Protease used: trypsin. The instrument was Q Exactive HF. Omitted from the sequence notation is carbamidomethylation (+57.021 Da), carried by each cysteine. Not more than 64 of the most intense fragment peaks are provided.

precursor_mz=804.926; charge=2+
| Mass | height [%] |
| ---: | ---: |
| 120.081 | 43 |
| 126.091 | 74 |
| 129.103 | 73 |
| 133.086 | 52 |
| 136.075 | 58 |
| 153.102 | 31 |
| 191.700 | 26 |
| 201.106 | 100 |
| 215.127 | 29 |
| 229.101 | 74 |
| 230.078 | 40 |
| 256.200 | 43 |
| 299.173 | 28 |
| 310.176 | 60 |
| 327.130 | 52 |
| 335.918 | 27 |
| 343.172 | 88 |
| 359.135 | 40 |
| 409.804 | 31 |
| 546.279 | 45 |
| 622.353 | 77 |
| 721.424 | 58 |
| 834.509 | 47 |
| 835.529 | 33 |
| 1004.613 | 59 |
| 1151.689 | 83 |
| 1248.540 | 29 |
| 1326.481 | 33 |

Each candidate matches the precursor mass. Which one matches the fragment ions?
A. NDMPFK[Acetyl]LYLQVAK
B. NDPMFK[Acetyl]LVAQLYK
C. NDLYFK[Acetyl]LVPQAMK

B, namely NDPMFK[Acetyl]LVAQLYK. How many b and y ions match? 5 for A, 8 for B and 1 for C.

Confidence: 99%
Assigned peaks: 310.176 [y2]; 622.353 [y5]; 721.424 [y6]; 834.509 [y7]; 1004.613 [y8]; 1151.689 [y9]; 230.078 [b2]; 327.130 [b3]; 129.103 [y1-H2O]; 201.106 [internal PM-CO]; 229.101 [internal PM]; 299.173 [internal VAQ]; 120.081 [immonium F]; 126.091 [immonium K(ac)-NH3]; 136.075 [immonium Y]